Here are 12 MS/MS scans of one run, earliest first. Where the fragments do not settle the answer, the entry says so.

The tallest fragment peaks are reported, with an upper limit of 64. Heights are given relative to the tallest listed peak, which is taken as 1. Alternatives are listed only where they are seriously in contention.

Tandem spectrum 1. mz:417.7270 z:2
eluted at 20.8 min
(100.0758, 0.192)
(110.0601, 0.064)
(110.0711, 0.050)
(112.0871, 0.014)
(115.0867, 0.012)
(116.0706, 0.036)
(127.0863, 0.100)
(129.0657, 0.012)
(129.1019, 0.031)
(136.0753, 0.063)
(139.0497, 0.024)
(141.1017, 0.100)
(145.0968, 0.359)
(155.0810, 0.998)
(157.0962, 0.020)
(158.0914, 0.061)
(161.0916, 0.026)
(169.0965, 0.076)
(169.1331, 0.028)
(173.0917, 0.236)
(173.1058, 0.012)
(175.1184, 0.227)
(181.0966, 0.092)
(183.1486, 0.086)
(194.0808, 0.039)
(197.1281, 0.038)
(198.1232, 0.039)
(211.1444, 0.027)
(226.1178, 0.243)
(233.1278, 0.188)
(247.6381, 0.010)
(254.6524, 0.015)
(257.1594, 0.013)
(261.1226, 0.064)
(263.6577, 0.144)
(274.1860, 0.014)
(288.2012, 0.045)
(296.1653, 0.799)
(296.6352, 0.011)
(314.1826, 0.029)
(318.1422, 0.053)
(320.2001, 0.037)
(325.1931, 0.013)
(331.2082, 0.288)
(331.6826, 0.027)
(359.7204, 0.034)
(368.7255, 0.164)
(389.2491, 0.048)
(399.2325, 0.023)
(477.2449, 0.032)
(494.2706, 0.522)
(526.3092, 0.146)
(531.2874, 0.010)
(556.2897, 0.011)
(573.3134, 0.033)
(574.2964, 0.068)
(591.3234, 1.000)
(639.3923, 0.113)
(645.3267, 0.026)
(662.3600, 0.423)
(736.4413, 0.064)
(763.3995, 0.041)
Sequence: ATAPYGVR - 99%
Calculated monoisotopic mass: 833.4396 Da
Intensity explained: 76%
Ion assignments:
175.1184 → y1 +R
274.1860 → y2 +V
331.2082 → y3 +G
494.2706 → y4 +Y
247.6381 → y4 2+
591.3234 → y5 +P
296.1653 → y5 2+
662.3600 → y6 +A
331.6826 → y6 2+
173.0917 → b2 +AT
158.0914 → y1-NH3
257.1594 → y2-NH3
314.1826 → y3-NH3
477.2449 → y4-NH3
574.2964 → y5-NH3
155.0810 → b2-H2O
226.1178 → b3-H2O
145.0968 → a2
129.1019 → internal GV-CO
141.1017 → internal AP-CO
157.0962 → internal GV
169.0965 → internal AP
233.1278 → internal PY-CO
261.1226 → internal PY
318.1422 → internal PYG
112.0871 → imm. R-NH3
136.0753 → imm. Y
Further peaks fit a co-eluting peptide: VPLHTLR, 2+, precursor 418.26. Ions: b2 197.1281, y2 288.2012, y3 389.2491, y4 526.3092, y5 639.3923, y6 736.4413

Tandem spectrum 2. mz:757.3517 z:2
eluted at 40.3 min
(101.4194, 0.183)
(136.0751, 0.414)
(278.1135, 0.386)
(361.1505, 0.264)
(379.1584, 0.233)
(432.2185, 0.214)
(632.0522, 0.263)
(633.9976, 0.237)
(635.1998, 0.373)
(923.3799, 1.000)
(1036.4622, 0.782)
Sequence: YNTVITEETC(cam)AGR - 90%
Calculated monoisotopic mass: 1512.6879 Da
Intensity explained: 71%
Ion assignments:
923.3799 → y8
1036.4622 → y9 +I
278.1135 → b2 +YN
379.1584 → b3 +T
361.1505 → b3-H2O
136.0751 → imm. Y

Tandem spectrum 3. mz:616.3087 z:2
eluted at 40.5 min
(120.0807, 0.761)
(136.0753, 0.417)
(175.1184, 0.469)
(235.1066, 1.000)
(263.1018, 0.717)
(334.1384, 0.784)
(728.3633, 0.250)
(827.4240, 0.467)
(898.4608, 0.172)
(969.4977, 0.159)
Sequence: DFAAVSSHELR - 99%
Calculated monoisotopic mass: 1230.5993 Da
Intensity explained: 92%
Ion assignments:
175.1184 → y1 +R
728.3633 → y6
827.4240 → y7 +V
898.4608 → y8 +A
969.4977 → y9 +A
263.1018 → b2 +DF
334.1384 → b3 +A
235.1066 → a2
120.0807 → imm. F

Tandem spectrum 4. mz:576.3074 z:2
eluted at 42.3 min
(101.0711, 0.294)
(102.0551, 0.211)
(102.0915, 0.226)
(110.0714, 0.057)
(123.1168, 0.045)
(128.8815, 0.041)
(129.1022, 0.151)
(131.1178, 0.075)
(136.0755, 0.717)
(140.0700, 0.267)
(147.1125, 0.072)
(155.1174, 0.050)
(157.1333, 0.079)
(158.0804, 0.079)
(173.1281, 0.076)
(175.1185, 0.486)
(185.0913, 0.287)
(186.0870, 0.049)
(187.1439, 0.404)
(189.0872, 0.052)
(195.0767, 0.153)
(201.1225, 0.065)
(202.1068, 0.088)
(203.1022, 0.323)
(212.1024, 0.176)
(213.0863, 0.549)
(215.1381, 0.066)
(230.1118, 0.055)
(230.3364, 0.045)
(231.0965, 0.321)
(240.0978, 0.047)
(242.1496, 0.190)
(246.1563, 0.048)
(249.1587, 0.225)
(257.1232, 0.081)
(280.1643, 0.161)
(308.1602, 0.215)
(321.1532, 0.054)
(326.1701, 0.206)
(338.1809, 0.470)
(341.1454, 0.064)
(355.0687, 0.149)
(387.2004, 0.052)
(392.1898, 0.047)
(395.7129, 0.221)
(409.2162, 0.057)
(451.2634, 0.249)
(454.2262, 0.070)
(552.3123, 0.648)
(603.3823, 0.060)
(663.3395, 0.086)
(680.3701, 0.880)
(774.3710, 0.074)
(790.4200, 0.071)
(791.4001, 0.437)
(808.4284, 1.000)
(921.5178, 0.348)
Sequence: ETIQQTLYR - 99%
Calculated monoisotopic mass: 1150.5982 Da
Intensity explained: 73%
Ion assignments:
175.1185 → y1 +R
338.1809 → y2 +Y
451.2634 → y3 +L
552.3123 → y4 +T
680.3701 → y5 +Q
808.4284 → y6 +Q
921.5178 → y7 +I
231.0965 → b2 +ET
321.1532 → y2-NH3
663.3395 → y5-NH3
790.4200 → y6-H2O
791.4001 → y6-NH3
395.7129 → y6-H2O 2+
213.0863 → b2-H2O
326.1701 → b3-H2O
454.2262 → b4-H2O
102.0551 → a1
203.1022 → a2
187.1439 → internal TI-CO
212.1024 → internal QT-H2O
215.1381 → internal TI
230.1118 → internal QT
242.1496 → internal IQ
257.1232 → internal QQ
101.0711 → imm. Q
136.0755 → imm. Y

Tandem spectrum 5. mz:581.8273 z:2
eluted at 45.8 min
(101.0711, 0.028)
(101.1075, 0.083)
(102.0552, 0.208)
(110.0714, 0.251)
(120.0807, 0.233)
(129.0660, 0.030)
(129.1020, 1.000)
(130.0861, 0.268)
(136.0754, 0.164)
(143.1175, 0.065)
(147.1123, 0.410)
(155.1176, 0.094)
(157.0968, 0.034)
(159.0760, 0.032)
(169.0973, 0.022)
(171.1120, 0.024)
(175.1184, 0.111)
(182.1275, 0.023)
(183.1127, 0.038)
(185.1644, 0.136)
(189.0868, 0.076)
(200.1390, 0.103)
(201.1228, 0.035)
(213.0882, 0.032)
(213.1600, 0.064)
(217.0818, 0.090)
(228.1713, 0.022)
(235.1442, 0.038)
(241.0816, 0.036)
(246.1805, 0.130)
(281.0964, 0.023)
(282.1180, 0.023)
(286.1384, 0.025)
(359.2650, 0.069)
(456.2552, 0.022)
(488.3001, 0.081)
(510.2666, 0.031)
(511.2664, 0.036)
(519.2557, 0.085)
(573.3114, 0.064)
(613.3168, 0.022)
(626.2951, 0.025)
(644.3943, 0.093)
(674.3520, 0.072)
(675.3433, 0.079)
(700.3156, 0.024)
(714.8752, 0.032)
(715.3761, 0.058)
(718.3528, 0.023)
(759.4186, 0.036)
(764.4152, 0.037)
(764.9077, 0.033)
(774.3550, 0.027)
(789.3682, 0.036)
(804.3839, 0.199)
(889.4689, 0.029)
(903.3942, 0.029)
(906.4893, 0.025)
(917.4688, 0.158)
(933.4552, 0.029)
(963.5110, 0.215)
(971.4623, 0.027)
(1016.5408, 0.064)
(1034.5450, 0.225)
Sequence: KAGFDGVELVK - 99%
Calculated monoisotopic mass: 1161.6394 Da
Intensity explained: 72%
Ion assignments:
147.1123 → y1 +K
246.1805 → y2 +V
359.2650 → y3 +L
488.3001 → y4 +E
644.3943 → y6 +GV
759.4186 → y7 +D
906.4893 → y8 +F
963.5110 → y9 +G
1034.5450 → y10 +A
200.1390 → b2 +KA
519.2557 → b5 +GFD
675.3433 → b7 +GV
804.3839 → b8 +E
917.4688 → b9 +L
1016.5408 → b10 +V
129.1020 → y1-H2O
130.0861 → y1-NH3
228.1713 → y2-H2O
889.4689 → y8-NH3
182.1275 → b2-H2O
183.1127 → b2-NH3
101.1075 → a1
573.3114 → precursor-NH3 2+
101.0711 → internal AG-CO
129.0660 → internal AG
157.0968 → internal GV
185.1644 → internal LV-CO
213.1600 → internal LV
286.1384 → internal GVE
102.0552 → imm. E
120.0807 → imm. F

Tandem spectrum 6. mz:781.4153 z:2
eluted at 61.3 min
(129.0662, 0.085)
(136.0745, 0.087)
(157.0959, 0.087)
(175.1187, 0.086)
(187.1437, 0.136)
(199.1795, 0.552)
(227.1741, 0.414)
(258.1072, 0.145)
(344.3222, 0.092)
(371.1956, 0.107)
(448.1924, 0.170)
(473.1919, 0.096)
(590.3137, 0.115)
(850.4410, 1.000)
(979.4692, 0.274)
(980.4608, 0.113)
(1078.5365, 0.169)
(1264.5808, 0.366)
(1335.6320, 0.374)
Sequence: ILAGEVEPYAGSVTR - 90%
Calculated monoisotopic mass: 1560.8148 Da
Intensity explained: 82%
Ion assignments:
175.1187 → y1 +R
590.3137 → y6
850.4410 → y8 +PY
979.4692 → y9 +E
1078.5365 → y10 +V
1264.5808 → y12 +GE
1335.6320 → y13 +A
227.1741 → b2 +IL
199.1795 → a2
129.0662 → internal AG
258.1072 → internal AGE
136.0745 → imm. Y

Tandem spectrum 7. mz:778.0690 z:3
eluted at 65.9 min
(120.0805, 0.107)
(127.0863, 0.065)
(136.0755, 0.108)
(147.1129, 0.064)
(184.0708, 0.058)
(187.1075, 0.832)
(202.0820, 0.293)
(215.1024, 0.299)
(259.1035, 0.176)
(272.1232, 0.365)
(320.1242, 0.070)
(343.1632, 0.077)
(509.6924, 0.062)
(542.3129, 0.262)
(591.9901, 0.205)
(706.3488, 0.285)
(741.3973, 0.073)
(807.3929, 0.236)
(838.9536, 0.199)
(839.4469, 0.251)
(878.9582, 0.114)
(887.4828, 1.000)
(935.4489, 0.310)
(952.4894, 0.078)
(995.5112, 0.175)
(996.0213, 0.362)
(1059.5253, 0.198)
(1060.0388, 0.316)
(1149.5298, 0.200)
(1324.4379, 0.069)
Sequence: DVGASEPPVAATQEIPIDGGRPR - 90%
Calculated monoisotopic mass: 2331.1819 Da
Intensity explained: 53%
Ion assignments:
542.3129 → y5
838.9536 → y16 2+
887.4828 → y17 2+ +P
995.5112 → y19 2+ +SE
215.1024 → b2 +DV
272.1232 → b3 +G
343.1632 → b4 +A
878.9582 → y17-NH3 2+
187.1075 → a2
996.0213 → y19 2+ isotope

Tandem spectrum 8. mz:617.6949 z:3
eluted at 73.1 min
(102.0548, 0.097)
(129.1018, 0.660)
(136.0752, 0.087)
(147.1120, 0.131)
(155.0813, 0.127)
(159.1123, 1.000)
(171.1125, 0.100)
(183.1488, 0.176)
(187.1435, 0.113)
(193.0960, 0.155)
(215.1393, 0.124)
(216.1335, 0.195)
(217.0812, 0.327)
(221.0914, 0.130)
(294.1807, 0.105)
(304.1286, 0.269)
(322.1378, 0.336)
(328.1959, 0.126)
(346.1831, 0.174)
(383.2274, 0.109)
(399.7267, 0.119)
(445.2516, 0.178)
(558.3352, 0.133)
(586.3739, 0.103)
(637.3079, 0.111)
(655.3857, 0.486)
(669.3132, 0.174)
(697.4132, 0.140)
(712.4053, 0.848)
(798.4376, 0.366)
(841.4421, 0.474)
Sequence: SKPTIAVVTLEGPIVNGR - 90%
Calculated monoisotopic mass: 1850.0625 Da
Intensity explained: 39%
Ion assignments:
346.1831 → y3 +NGR
445.2516 → y4 +V
558.3352 → y5 +I
655.3857 → y6 +P
328.1959 → y6 2+
712.4053 → y7 +G
841.4421 → y8 +E
216.1335 → b2 +SK
697.4132 → b7
383.2274 → internal PTIA
102.0548 → imm. E

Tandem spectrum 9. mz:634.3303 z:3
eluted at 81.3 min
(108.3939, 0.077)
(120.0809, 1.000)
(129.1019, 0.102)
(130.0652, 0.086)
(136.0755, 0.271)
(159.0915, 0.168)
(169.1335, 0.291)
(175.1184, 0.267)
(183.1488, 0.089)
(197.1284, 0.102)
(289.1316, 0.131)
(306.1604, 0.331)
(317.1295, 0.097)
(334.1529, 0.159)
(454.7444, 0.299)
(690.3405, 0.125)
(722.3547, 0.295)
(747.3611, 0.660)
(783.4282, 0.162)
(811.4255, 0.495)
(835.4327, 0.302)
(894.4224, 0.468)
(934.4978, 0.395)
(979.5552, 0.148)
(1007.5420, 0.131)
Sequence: TDDLRPIPVFGSDELAR - 90%
Calculated monoisotopic mass: 1899.9690 Da
Intensity explained: 62%
Ion assignments:
175.1184 → y1 +R
690.3405 → y6
747.3611 → y7 +G
894.4224 → y8 +F
811.4255 → b7
454.7444 → b8 2+ +P
1007.5420 → b9 +V
783.4282 → a7
979.5552 → a9
169.1335 → internal PV-CO
197.1284 → internal PV
120.0809 → imm. F

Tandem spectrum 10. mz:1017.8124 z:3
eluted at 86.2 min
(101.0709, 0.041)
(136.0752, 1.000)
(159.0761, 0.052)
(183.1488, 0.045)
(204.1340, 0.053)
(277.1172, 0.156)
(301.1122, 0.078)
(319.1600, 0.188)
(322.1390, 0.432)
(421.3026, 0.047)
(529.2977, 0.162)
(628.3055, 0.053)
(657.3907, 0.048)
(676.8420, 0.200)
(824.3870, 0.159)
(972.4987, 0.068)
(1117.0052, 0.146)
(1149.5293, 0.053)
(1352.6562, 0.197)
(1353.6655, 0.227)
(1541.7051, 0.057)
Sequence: SAYVDGQVFSVGADDSTPPADWEKPLDGK - 90%
Calculated monoisotopic mass: 3050.4145 Da
Intensity explained: 65%
Ion assignments:
204.1340 → y2 +GK
319.1600 → y3 +D
529.2977 → y5 +PL
657.3907 → y6 +K
676.8420 → y12 2+
159.0761 → b2 +SA
322.1390 → b3 +Y
301.1122 → internal DGQ
101.0709 → imm. Q
136.0752 → imm. Y

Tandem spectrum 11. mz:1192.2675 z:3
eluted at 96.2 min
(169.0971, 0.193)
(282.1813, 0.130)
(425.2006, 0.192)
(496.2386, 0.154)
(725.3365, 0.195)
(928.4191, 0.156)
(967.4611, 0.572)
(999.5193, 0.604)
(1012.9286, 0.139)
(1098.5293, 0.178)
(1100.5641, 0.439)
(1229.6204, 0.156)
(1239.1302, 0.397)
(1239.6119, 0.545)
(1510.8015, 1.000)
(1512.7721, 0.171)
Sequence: AEDQLTAQAVAPPTEASAALEPALETPESPVETLK - 60%
Ion assignments:
999.5193 → y9
1100.5641 → y10 +T
1229.6204 → y11 +E
1510.8015 → y14 +PAL
1239.1302 → y24 2+
928.4191 → b9
1098.5293 → b11 +VA
169.0971 → internal AP
425.2006 → internal PPTE

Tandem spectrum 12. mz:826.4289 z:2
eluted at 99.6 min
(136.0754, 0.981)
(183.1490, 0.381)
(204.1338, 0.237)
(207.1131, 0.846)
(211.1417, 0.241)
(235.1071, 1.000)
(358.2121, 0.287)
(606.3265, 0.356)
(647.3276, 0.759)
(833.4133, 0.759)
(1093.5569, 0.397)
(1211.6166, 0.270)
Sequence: AYNPLFIWGESGLGK - 90%
Calculated monoisotopic mass: 1650.8406 Da
Intensity explained: 79%
Ion assignments:
204.1338 → y2 +GK
833.4133 → y8
1093.5569 → y10 +FI
235.1071 → b2 +AY
207.1131 → a2
183.1490 → internal PL-CO
211.1417 → internal PL
358.2121 → internal PLF
136.0754 → imm. Y

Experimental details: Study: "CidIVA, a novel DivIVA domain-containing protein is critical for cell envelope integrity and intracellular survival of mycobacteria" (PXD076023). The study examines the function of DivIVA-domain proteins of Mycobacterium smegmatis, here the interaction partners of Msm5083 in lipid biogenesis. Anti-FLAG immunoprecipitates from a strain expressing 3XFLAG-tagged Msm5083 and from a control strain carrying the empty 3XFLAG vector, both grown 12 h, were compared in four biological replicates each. The sample: organism: Mycobacterium smegmatis; material: cell lysate immunoprecipitate; treatment: anti-FLAG pull-down; time: 12 h growth. Proteins were digested with trypsin. Fragmentation by HCD; spectra measured on orbitrap.